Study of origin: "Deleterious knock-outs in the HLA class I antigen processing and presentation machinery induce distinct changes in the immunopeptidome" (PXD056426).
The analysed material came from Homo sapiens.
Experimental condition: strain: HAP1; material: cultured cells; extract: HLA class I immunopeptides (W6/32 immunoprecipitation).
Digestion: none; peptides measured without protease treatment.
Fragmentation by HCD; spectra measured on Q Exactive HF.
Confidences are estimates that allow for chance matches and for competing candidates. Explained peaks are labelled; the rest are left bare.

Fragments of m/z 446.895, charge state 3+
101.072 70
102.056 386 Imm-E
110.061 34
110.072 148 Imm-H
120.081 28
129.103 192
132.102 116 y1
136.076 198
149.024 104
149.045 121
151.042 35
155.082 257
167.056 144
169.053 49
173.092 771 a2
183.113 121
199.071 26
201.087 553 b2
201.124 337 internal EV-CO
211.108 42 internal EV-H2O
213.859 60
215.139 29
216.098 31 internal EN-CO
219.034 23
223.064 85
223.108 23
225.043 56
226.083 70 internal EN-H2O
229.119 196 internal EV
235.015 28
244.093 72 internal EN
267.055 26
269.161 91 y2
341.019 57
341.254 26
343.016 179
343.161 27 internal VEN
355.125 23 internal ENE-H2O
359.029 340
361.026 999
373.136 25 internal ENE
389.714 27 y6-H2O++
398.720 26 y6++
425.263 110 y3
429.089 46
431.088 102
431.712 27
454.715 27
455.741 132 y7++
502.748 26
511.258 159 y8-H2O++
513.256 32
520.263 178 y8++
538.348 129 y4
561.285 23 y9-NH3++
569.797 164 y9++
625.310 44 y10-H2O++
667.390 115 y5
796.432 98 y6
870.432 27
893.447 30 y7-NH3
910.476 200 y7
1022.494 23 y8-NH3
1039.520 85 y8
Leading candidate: AEVENEELRHL
How sure: confident, 99%
Modifications: none
Formula: C56H91N17O21
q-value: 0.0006
Protein match: Nischarin (NISCH, Q9Y2I1)
Location: 1151-1161
Species: Homo sapiens
Order not fixed by the main ion series: A1-E2